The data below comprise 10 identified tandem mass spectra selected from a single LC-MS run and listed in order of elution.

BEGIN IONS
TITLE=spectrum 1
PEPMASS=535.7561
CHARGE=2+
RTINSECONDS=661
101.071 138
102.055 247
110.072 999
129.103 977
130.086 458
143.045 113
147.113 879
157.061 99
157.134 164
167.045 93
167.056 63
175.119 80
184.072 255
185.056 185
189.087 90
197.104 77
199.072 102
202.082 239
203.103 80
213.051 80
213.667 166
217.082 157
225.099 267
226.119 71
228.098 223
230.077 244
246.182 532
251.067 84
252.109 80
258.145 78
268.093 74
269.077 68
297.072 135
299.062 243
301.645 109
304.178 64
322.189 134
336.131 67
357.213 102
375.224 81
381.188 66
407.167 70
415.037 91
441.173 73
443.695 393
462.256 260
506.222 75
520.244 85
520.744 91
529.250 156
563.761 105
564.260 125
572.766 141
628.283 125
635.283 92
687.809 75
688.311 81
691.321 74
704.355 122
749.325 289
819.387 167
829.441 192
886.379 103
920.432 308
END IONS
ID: ALHNAEC[Carbamidomethyl]QK (near certain)
What each peak is: 147.113 (y1) | 635.283 (y5) | 749.325 (y6) | 886.379 (y7) | 443.695 (y7++) | 322.189 (b3) | 129.103 (y1-H2O) | 130.086 (y1-NH3) | 258.145 (y2-NH3) | 304.178 (b3-H2O) | 157.134 (a2) | 101.071 (immonium Q) | 102.055 (immonium E) | 110.072 (immonium H)

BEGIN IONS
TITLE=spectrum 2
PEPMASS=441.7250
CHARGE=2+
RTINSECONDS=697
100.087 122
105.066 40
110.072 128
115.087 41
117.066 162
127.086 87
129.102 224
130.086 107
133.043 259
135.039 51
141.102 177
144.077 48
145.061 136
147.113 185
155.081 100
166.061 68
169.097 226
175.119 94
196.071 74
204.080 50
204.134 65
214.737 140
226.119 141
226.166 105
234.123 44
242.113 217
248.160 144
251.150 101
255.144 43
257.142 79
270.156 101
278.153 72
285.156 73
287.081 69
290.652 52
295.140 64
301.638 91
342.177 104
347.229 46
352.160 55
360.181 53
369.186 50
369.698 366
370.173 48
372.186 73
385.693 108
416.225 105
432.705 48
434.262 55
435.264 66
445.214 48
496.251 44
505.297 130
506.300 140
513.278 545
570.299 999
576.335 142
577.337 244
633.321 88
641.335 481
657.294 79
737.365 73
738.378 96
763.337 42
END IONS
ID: SGPAGPSGPR (near certain)
Source protein: Collagen type I alpha 2 L homeolog isoform X1 (col1a2.L, A0A1L8FVR5)
Position in protein: 472-481
What each peak is: 175.119 (y1) | 416.225 (y4) | 513.278 (y5) | 257.142 (y5++) | 570.299 (y6) | 641.335 (y7) | 369.698 (y8++) | 145.061 (b2) | 242.113 (b3) | 370.173 (b5) | 255.144 (y2-NH3) | 496.251 (y5-NH3) | 295.140 (b4-H2O) | 352.160 (b5-H2O) | 117.066 (a2) | 342.177 (a5) | 127.086 (int(GP-CO)) | 141.102 (int(PA-CO)) | 155.081 (int(GP)) | 169.097 (int(PA)) | 226.119 (int(GPA))

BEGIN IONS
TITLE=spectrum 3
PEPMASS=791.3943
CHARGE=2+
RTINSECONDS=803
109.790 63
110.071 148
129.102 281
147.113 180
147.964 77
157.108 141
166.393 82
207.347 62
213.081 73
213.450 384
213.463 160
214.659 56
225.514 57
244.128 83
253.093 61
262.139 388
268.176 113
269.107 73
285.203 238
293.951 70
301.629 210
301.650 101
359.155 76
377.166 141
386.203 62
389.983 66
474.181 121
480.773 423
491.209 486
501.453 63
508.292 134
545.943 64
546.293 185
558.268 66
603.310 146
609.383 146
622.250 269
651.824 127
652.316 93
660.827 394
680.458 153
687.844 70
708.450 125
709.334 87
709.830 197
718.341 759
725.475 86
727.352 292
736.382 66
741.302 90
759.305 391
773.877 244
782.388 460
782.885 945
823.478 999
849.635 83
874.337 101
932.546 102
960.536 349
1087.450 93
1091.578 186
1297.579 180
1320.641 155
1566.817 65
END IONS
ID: RKPLNVDHMNDDK (near certain)
What each peak is: 147.113 (y1) | 262.139 (y2) | 377.166 (y3) | 491.209 (y4) | 622.250 (y5) | 759.305 (y6) | 874.337 (y7) | 1087.450 (y9) | 1297.579 (y11) | 285.203 (b2) | 609.383 (b5) | 708.450 (b6) | 823.478 (b7) | 960.536 (b8) | 480.773 (b8++) | 1091.578 (b9) | 546.293 (b9++) | 603.310 (b10++) | 1320.641 (b11) | 660.827 (b11++) | 718.341 (b12++) | 129.102 (y1-H2O) | 244.128 (y2-H2O) | 359.155 (y3-H2O) | 474.181 (y4-NH3) | 741.302 (y6-H2O) | 268.176 (b2-NH3) | 651.824 (b11-H2O++) | 652.316 (b11-NH3++) | 709.334 (b12-H2O++) | 709.830 (b12-NH3++) | 680.458 (a6) | 932.546 (a8) | 782.388 (parent-H2O++) | 782.885 (parent-NH3++) | 253.093 (int(DH)) | 269.107 (int(HM)) | 110.071 (immonium H)

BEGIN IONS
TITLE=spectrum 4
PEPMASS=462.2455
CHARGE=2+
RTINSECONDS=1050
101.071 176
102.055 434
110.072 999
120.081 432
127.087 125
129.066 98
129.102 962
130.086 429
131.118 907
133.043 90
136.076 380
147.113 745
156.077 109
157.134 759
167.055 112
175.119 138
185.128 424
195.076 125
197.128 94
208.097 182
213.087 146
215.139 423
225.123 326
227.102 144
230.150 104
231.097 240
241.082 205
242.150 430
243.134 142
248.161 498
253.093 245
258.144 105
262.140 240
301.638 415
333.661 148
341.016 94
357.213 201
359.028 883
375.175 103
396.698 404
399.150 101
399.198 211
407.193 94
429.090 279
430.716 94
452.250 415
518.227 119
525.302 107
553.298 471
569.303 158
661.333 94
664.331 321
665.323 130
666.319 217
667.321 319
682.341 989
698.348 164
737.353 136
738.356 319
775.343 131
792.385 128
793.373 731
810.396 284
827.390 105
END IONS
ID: LQETGFTK (near certain)
What each peak is: 147.113 (y1) | 248.161 (y2) | 452.250 (y4) | 553.298 (y5) | 682.341 (y6) | 810.396 (y7) | 242.150 (b2) | 129.102 (y1-H2O) | 130.086 (y1-NH3) | 230.150 (y2-H2O) | 664.331 (y6-H2O) | 792.385 (y7-H2O) | 793.373 (y7-NH3) | 396.698 (y7-H2O++) | 225.123 (b2-NH3) | 407.193 (int(TGFT)) | 101.071 (immonium Q) | 102.055 (immonium E) | 120.081 (immonium F)

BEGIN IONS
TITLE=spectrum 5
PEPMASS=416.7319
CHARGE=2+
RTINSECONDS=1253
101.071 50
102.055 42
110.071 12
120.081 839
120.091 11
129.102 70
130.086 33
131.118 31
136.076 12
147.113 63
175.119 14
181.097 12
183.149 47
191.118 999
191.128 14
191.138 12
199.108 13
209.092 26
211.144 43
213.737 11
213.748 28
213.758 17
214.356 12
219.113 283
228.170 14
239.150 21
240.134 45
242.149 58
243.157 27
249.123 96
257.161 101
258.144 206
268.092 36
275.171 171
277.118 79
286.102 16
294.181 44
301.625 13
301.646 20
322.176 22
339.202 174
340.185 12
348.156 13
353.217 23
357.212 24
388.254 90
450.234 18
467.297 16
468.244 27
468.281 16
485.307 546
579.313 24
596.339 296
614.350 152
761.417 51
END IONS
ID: AFEPLQK (near certain)
What each peak is: 147.113 (y1) | 275.171 (y2) | 388.254 (y3) | 485.307 (y4) | 243.157 (y4++) | 614.350 (y5) | 761.417 (y6) | 219.113 (b2) | 348.156 (b3) | 129.102 (y1-H2O) | 130.086 (y1-NH3) | 257.161 (y2-H2O) | 258.144 (y2-NH3) | 467.297 (y4-H2O) | 468.281 (y4-NH3) | 596.339 (y5-H2O) | 191.118 (a2) | 183.149 (int(PL-CO)) | 211.144 (int(PL)) | 242.149 (int(LQ)) | 249.123 (int(FE-CO)) | 277.118 (int(FE)) | 322.176 (int(EPL-H2O)) | 339.202 (int(PLQ)) | 340.185 (int(EPL)) | 468.244 (int(EPLQ)) | 101.071 (immonium Q) | 102.055 (immonium E) | 120.081 (immonium F)

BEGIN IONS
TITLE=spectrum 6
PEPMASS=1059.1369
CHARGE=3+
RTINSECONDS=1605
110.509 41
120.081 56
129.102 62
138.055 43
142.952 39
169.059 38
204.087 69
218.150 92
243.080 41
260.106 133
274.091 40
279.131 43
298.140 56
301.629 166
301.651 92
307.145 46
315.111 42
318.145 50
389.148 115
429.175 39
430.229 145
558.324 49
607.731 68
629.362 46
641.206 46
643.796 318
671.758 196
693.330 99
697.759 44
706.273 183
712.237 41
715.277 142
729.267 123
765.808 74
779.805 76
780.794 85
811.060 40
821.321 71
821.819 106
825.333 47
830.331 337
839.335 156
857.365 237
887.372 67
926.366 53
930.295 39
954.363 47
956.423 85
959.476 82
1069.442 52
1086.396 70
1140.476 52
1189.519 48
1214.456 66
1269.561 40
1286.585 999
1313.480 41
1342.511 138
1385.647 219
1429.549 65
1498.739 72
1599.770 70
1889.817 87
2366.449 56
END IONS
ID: VC[Carbamidomethyl]EPSHDTC[Carbamidomethyl]QQSFTIVPDDSENAKPDAK (near certain)
Source protein: Snake toxin/toxin-like domain-containing protein (XELAEV_18045668mg, A0A974C165)
Position in protein: 43-70
What each peak is: 218.150 (y2) | 430.229 (y4) | 558.324 (y5) | 629.362 (y6) | 959.476 (y9) | 1286.585 (y12) | 643.796 (y12++) | 1385.647 (y13) | 693.330 (y13++) | 1498.739 (y14) | 1599.770 (y15) | 260.106 (b2) | 389.148 (b3) | 926.366 (b8) | 1086.396 (b9) | 1214.456 (b10) | 607.731 (b10++) | 1342.511 (b11) | 671.758 (b11++) | 1429.549 (b12) | 715.277 (b12++) | 839.335 (b14++) | 1889.817 (b16) | 129.102 (y1-H2O) | 1269.561 (y12-NH3) | 706.273 (b12-H2O++) | 779.805 (b13-H2O++) | 830.331 (b14-H2O++) | 120.081 (immonium F)

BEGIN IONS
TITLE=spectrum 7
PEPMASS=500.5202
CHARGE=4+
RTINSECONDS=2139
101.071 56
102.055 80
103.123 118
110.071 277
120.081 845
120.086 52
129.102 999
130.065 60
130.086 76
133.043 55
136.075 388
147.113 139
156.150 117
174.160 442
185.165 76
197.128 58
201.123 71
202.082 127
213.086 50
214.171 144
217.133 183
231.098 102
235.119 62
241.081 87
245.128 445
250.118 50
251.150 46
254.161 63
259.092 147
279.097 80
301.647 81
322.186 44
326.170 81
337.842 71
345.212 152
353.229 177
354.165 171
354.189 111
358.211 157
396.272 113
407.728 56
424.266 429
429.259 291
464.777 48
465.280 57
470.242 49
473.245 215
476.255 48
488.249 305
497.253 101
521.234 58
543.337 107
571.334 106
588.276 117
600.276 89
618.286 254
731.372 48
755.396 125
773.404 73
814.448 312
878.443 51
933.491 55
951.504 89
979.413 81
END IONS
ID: RPVAFSNYIHPVC[Carbamidomethyl]LPTK (near certain)
Source protein: Prothrombin (f2.S, Q6DFJ5)
Position in protein: 455-471
What each peak is: 147.113 (y1) | 345.212 (y3) | 814.448 (y7) | 407.728 (y7++) | 951.504 (y8) | 476.255 (y8++) | 254.161 (b2) | 353.229 (b3) | 424.266 (b4) | 571.334 (b5) | 129.102 (y1-H2O) | 130.086 (y1-NH3) | 933.491 (y8-H2O) | 396.272 (a4) | 543.337 (a5) | 470.242 (int(PVC[Carbamidomethyl]L)) | 110.071 (immonium H) | 120.081 (immonium F) | 133.043 (immonium C(cam)) | 136.075 (immonium Y)

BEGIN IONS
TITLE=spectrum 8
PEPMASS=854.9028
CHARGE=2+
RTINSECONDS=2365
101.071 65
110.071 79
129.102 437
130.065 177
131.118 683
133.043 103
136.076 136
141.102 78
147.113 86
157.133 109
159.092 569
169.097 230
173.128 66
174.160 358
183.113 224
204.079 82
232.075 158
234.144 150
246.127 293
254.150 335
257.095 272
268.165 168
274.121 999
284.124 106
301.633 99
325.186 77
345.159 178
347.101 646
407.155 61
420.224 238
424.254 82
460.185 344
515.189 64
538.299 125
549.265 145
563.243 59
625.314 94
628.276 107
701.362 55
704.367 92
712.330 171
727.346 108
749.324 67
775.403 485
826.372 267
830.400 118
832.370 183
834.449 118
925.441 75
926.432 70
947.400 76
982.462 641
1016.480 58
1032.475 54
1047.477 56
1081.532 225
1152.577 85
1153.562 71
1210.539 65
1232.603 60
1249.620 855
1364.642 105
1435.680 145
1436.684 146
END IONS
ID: LC[Carbamidomethyl]ADPAVGVNYEWSK (near certain)
What each peak is: 147.113 (y1) | 234.144 (y2) | 420.224 (y3) | 549.265 (y4) | 712.330 (y5) | 826.372 (y6) | 925.441 (y7) | 982.462 (y8) | 1081.532 (y9) | 1152.577 (y10) | 1249.620 (y11) | 625.314 (y11++) | 1364.642 (y12) | 1435.680 (y13) | 274.121 (b2) | 345.159 (b3) | 460.185 (b4) | 628.276 (b6) | 727.346 (b7) | 129.102 (y1-H2O) | 1232.603 (y11-NH3) | 246.127 (a2) | 141.102 (int(PA-CO)) | 169.097 (int(PA)) | 204.079 (int(C[Carbamidomethyl]A-CO)) | 232.075 (int(C[Carbamidomethyl]A)) | 268.165 (int(PAV)) | 284.124 (int(ADP)) | 325.186 (int(PAVG)) | 347.101 (int(C[Carbamidomethyl]AD)) | 407.155 (int(NYE)) | 424.254 (int(PAVGV)) | 538.299 (int(PAVGVN)) | 133.043 (immonium C(cam)) | 136.076 (immonium Y) | 159.092 (immonium W) | 1436.684 (y13 iso1)

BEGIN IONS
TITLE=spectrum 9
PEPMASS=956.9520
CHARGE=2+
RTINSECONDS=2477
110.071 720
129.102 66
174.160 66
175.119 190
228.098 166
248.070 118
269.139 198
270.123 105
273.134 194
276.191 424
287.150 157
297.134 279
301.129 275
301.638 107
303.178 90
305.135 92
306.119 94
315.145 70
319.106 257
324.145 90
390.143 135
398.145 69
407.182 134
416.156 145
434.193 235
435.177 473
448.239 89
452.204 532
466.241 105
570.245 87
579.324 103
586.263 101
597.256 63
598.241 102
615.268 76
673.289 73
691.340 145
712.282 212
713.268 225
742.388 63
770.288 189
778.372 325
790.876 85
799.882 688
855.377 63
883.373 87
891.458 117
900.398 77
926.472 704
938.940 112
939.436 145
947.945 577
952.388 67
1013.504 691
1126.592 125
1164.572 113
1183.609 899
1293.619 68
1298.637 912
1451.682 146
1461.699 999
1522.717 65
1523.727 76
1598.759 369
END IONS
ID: QWHYDGLSPSYLYQR (near certain)
What each peak is: 175.119 (y1) | 303.178 (y2) | 466.241 (y3) | 579.324 (y4) | 742.388 (y5) | 926.472 (y7) | 1013.504 (y8) | 1126.592 (y9) | 1183.609 (y10) | 1298.637 (y11) | 1461.699 (y12) | 1598.759 (y13) | 799.882 (y13++) | 315.145 (b2) | 452.204 (b3) | 615.268 (b4) | 900.398 (b7) | 586.263 (b10++) | 790.876 (y13-H2O++) | 297.134 (b2-H2O) | 434.193 (b3-H2O) | 435.177 (b3-NH3) | 597.256 (b4-H2O) | 598.241 (b4-NH3) | 712.282 (b5-H2O) | 713.268 (b5-NH3) | 770.288 (b6-NH3) | 883.373 (b7-NH3) | 287.150 (a2) | 947.945 (parent-H2O++) | 273.134 (int(HY-CO)) | 301.129 (int(HY)) | 324.145 (int(WH)) | 416.156 (int(HYD)) | 110.071 (immonium H)

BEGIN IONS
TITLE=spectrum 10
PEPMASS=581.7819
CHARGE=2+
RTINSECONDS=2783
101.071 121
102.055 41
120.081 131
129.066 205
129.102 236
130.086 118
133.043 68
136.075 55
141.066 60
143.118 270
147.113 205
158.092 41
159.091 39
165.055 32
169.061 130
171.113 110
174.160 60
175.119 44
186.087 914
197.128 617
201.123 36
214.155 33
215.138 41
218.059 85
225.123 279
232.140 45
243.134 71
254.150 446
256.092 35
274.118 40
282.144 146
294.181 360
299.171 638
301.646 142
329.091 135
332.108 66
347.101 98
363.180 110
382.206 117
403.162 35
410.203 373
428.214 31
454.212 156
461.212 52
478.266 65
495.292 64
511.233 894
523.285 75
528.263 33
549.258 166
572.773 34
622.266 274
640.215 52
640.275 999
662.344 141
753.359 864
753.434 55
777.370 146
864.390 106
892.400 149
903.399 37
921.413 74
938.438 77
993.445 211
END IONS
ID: [Gln->pyro-Glu]-QIGQIEGC[Carbamidomethyl]FK (near certain)
What each peak is: 147.113 (y1) | 294.181 (y2) | 454.212 (y3) | 511.233 (y4) | 640.275 (y5) | 753.359 (y6) | 938.438 (y8) | 225.123 (b2) | 282.144 (b3) | 410.203 (b4) | 523.285 (b5) | 129.102 (y1-H2O) | 130.086 (y1-NH3) | 622.266 (y5-H2O) | 864.390 (y7-NH3) | 921.413 (y8-NH3) | 461.212 (y8-NH3++) | 197.128 (a2) | 254.150 (a3) | 382.206 (a4) | 495.292 (a5) | 572.773 (parent-H2O++) | 143.118 (int(IG-CO)) | 158.092 (int(GQ-CO)) | 171.113 (int(IG)) | 186.087 (int(GQ)) | 215.138 (int(IE-CO)) | 218.059 (int(GC[Carbamidomethyl])) | 243.134 (int(IE)) | 299.171 (int(IGQ)) | 329.091 (int(EGC[Carbamidomethyl]-H2O)) | 347.101 (int(EGC[Carbamidomethyl])) | 428.214 (int(GQIE)) | 101.071 (immonium Q) | 102.055 (immonium E) | 120.081 (immonium F) | 133.043 (immonium C(cam))

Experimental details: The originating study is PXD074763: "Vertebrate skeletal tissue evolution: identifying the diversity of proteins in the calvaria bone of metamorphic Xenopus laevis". Derived from Xenopus laevis. Conditions of this sample: material: calvaria bone (frontoparietal); time: stage NF60 (metamorphic tadpole). Enzymatic digestion was performed using trypsin. These are HCD spectra acquired on Q Exactive HF-X.